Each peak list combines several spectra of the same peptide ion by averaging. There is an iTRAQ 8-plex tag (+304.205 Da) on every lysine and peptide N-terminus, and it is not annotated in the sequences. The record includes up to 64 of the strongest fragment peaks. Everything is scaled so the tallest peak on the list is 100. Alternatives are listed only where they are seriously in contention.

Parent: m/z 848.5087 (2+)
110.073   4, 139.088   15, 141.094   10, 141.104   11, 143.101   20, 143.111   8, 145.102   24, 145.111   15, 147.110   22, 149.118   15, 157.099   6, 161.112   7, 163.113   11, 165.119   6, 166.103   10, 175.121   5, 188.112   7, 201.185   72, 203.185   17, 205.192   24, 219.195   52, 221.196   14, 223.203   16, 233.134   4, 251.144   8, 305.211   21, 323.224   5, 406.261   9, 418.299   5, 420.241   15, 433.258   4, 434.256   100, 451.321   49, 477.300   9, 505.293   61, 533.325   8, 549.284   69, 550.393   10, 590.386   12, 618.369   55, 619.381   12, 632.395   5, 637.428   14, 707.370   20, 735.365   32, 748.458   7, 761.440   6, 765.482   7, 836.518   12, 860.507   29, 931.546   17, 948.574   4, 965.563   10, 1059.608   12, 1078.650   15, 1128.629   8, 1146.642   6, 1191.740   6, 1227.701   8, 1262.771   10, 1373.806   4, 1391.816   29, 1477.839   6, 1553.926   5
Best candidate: EAILEAQSVK
Certainty: almost certain, 99%
Mods: only the fixed ones | Bond coverage: 9 of 9 | Protein's organism: Escherichia coli | Residues whose order the peaks leave open: none
Fragment ions:
110.073   4 [?], 139.088   15 [?], 141.094   10 [?], 141.104   11 [?], 143.101   20 [?], 143.111   8 [?], 145.102   24 [?], 145.111   15 [?], 147.110   22 [?], 149.118   15 [?], 157.099   6 [?], 161.112   7 [?], 163.113   11 [?], 165.119   6 [?], 166.103   10 [?], 175.121   5 [?], 188.112   7 [?], 201.185   72 [?], 203.185   17 [?], 205.192   24 [?], 219.195   52 [?], 221.196   14 [?], 223.203   16 [?], 233.134   4 [?], 251.144   8 [?], 305.211   21 [cleaved tag], 323.224   5 [?], 406.261   9 [a1], 418.299   5 [?], 420.241   15 [?], 433.258   4 [?], 434.256   100 [b1], 451.321   49 [y1], 477.300   9 [a2], 505.293   61 [b2], 533.325   8 [?], 549.284   69 [?], 550.393   10 [y2], 590.386   12 [a3], 618.369   55 [?], 619.381   12 [?], 632.395   5 [?], 637.428   14 [y3], 707.370   20 [?], 735.365   32 [?], 748.458   7 [y4-NH3], 761.440   6 [?], 765.482   7 [y4], 836.518   12 [y5], 860.507   29 [b5], 931.546   17 [b6], 948.574   4 [?], 965.563   10 [y6], 1059.608   12 [b7], 1078.650   15 [y7], 1128.629   8 [b8-H2O], 1146.642   6 [b8], 1191.740   6 [y8], 1227.701   8 [b9-H2O], 1262.771   10 [y9], 1373.806   4 [?], 1391.816   29 [?], 1477.839   6 [?], 1553.926   5 [?]

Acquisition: The specimen is from Escherichia coli. Fragmentation type: HCD.